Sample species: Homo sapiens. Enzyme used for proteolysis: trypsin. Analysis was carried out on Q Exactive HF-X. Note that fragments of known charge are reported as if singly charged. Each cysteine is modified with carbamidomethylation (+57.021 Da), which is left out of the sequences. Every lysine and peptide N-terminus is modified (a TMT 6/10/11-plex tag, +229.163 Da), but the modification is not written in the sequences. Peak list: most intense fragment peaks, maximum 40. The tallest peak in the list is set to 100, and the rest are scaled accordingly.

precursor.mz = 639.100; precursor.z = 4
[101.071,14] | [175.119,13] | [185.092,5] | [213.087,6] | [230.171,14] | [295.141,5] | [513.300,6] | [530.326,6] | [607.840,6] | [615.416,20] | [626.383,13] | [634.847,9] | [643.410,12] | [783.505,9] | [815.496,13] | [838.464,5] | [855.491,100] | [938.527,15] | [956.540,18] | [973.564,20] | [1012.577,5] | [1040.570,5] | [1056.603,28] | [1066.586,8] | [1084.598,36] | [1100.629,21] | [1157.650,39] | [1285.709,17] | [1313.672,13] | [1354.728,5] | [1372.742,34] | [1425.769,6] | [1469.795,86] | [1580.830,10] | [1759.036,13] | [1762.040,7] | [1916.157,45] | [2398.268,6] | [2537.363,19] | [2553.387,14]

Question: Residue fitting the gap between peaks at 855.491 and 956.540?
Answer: The gap amounts to 101.049; the matching residue is threonine (T) at residue mass 101.048.

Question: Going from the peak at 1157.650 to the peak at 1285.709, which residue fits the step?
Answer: Observed difference: 128.059. Matching residue: glutamine (Q). Residue mass: 128.059.

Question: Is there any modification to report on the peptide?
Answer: The answer is no.

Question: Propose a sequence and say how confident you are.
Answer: RGSLPDTQPSQGPSTPKGER (almost certain)

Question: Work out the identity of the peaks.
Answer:
101.071 → Imm-Q
175.119 → y1
185.092 → internal PS
213.087 → internal PD
230.171 → tag ion
513.300 → b3-NH3
530.326 → b3
615.416 → a4
626.383 → b4-NH3
634.847 → b10²⁺
643.410 → b4
815.496 → y5
838.464 → b6-NH3
855.491 → b6
938.527 → b7-H2O
956.540 → b7
1056.603 → a8
1066.586 → b8-H2O
1084.598 → b8
1100.629 → y8
1157.650 → y9
1285.709 → y10
1354.728 → y11-H2O
1372.742 → y11
1469.795 → y12
1580.830 → y13-NH3
2553.387 → prec

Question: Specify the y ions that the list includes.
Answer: y1, y5, y8, y9, y10, y11 and y12.